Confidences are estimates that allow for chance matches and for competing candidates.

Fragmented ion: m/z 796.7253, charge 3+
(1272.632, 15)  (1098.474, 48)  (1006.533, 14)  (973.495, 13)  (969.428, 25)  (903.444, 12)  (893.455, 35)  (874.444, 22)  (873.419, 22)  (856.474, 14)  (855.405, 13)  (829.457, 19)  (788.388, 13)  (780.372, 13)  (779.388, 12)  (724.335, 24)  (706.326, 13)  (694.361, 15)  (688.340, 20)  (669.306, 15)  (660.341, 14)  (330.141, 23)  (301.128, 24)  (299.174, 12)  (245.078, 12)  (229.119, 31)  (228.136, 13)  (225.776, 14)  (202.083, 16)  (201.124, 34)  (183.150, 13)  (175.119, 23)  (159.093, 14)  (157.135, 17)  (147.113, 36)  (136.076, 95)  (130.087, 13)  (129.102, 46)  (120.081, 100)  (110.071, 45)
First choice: YHPEVDLDEVNALAQLM(ox)TWK (very likely, 90%)
PTMs: oxidation on M17
Formula: C107H162N26O34S
Calculated mass: 2387.1467 Da
Precursor error: +3.1 ppm
Matched intensity: 49%
Backbone bonds with an ion: 7 of 19
Precursor neutral mass: 2387.154 Da
Labelled peaks: immonium Y 136.076; b9 1098.474; y1-H2O 129.102; immonium H 110.071; y1 147.113; y7 893.455; b8 969.428; b2 301.128; y15-NH3++ 873.419; y7-CH4SO 829.457; internal PEVDLD 669.306; y5 694.361; immonium W 159.093; y8 1006.533; y1-NH3 130.087; internal NAL 299.174

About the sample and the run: Digestion protease: trypsin. Fragmentation mode: HCD.